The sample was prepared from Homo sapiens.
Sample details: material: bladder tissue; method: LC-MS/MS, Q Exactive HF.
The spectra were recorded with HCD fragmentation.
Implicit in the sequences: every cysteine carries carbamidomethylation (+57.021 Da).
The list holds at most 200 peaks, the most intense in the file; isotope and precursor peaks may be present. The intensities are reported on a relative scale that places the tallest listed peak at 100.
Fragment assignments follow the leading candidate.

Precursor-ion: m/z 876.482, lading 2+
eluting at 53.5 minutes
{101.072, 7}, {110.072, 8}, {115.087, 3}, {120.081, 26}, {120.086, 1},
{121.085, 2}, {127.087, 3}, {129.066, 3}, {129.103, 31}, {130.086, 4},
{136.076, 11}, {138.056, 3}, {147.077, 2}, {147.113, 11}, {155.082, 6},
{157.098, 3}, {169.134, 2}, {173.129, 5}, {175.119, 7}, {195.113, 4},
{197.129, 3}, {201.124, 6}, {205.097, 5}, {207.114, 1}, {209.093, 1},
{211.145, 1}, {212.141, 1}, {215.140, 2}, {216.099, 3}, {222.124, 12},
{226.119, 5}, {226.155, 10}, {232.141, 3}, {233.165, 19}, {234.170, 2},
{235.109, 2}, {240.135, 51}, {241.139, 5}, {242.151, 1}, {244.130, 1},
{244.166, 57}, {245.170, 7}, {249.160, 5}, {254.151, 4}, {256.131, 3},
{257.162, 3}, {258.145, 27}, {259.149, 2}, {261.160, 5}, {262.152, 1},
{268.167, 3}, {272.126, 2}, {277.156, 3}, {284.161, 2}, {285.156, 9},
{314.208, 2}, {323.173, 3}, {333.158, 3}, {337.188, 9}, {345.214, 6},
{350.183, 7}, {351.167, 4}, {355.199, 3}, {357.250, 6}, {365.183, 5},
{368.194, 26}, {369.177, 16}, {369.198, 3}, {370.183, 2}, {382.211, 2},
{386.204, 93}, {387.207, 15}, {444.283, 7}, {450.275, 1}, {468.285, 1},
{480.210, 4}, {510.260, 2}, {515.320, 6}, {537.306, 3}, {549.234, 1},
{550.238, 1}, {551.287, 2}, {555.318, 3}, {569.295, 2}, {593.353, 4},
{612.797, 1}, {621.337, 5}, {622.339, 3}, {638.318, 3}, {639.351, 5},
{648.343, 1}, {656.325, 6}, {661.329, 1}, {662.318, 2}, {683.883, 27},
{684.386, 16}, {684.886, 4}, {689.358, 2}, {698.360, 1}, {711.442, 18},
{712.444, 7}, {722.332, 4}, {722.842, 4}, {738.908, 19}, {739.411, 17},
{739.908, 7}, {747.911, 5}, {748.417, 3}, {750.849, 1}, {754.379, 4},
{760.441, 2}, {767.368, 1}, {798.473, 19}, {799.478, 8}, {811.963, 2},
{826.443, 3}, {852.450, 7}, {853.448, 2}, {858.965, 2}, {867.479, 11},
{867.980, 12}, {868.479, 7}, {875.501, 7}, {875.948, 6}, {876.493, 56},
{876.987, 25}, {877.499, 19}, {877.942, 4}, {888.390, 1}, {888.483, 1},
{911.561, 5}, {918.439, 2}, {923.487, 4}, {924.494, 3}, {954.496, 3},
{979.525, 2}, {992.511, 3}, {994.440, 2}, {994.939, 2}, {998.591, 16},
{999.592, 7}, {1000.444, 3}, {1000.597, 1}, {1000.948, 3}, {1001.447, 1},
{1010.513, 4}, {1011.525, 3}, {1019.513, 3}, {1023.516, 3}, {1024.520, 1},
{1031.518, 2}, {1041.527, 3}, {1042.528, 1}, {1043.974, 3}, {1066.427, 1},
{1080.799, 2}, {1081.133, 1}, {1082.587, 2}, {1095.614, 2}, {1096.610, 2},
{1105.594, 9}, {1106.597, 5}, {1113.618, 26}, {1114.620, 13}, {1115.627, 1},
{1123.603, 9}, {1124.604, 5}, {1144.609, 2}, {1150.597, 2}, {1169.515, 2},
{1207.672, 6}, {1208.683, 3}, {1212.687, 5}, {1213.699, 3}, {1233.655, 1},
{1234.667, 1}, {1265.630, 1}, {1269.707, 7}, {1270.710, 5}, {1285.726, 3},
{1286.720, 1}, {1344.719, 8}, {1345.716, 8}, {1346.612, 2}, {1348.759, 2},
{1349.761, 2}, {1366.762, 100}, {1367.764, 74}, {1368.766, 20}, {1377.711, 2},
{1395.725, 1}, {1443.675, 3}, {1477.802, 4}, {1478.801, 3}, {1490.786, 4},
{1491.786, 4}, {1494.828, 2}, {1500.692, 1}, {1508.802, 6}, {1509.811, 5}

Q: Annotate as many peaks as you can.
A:
- y_1, 147.11
- y_2, 244.17
- y_3, 357.25
- y_4, 444.28
- y_5, 515.32
- y_7, 711.44
- y_8, 798.47
- y_9, 911.56
- y_10, 998.59
- y_11, 1113.62
- y_12, 1212.69
- y_13, 1269.71
- y_14, 1366.76
- y_14^2, 683.88
- y_15, 1494.83
- y_15^2, 747.91
- y_16^2, 811.96
- b_2, 258.15
- b_3, 386.20
- b_6, 639.35
- b_7, 754.38
- b_9, 954.50
- b_10, 1041.53
- b_14, 1395.73
- b_14^2, 698.36
- b_15, 1508.80
- y_1-H2O, 129.10
- y_1-NH3, 130.09
- y_2-H2O, 226.16
- y_11-H2O, 1095.61
- y_14-H2O, 1348.76
- y_15-NH3, 1477.80
- y_15-H2O^2, 738.91
- b_2-H2O, 240.14
- b_3-H2O, 368.19
- b_3-NH3, 369.18
- b_6-H2O, 621.34
- b_10-H2O, 1023.52
- b_14-H2O, 1377.71
- b_14-H2O^2, 689.36
- b_15-H2O, 1490.79
- parent-H2O^2, 867.48
- internal PG-CO, 127.09
- internal PG, 155.08
- internal GV, 157.10
- internal PV-CO, 169.13
- internal SL-CO, 173.13
- internal PV, 197.13
- internal SL, 201.12
- internal LP, 211.15
- internal QP, 226.12
- internal PGV, 254.15
- internal KQ, 257.16
- internal PVA, 268.17
- internal GVD, 272.13
- internal SPV, 284.16
- internal SPVA, 355.20
- internal QPGV, 382.21
- internal PVASL, 468.29
- internal PGVDSL, 569.30
- Q immonium, 101.07
- b_2-H2O M+1, 241.14
- y_2 M+1, 245.17
- b_2 M+1, 259.15
- b_3-H2O M+1, 369.20
- b_3-NH3 M+1, 370.18
- b_3 M+1, 387.21
- b_6-H2O M+1, 622.34
- y_14^2 M+1, 684.39
- y_14^2 M+2, 684.89
- y_7 M+1, 712.44
- y_15-H2O^2 M+1, 739.41
- y_15-H2O^2 M+2, 739.91
- y_15^2 M+1, 748.42
- y_8 M+1, 799.48
- parent-H2O^2 M+1, 867.98
- parent-H2O^2 M+2, 868.48
- y_10 M+1, 999.59
- y_10 M+2, 1000.60
- b_10-H2O M+1, 1024.52
- b_10 M+1, 1042.53
- y_11-H2O M+1, 1096.61
- y_11 M+1, 1114.62
- y_11 M+2, 1115.63
- y_12 M+1, 1213.70
- y_13 M+1, 1270.71
- y_14-H2O M+1, 1349.76
- y_14 M+1, 1367.76
- y_14 M+2, 1368.77
- y_15-NH3 M+1, 1478.80
- b_15-H2O M+1, 1491.79
- b_15 M+1, 1509.81

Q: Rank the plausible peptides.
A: Q[Deamidated]KQPGVDSLSPVASLPK (prob. 0.98)

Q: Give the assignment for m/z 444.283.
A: The m/z 444.283 peak is y_4, meaning the last 4 residues (SLPK), charge 1+.

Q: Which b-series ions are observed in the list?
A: b2, b3, b6, b7, b9, b10, b14 and b15.

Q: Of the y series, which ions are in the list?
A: y1, y2, y3, y4, y5, y7, y8, y9, y10, y11, y12, y13, y14, y15 and y16.

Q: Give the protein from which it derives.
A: Zinc finger MYM-type protein 2 (ZMYM2, Q9UBW7), residues 296 to 312.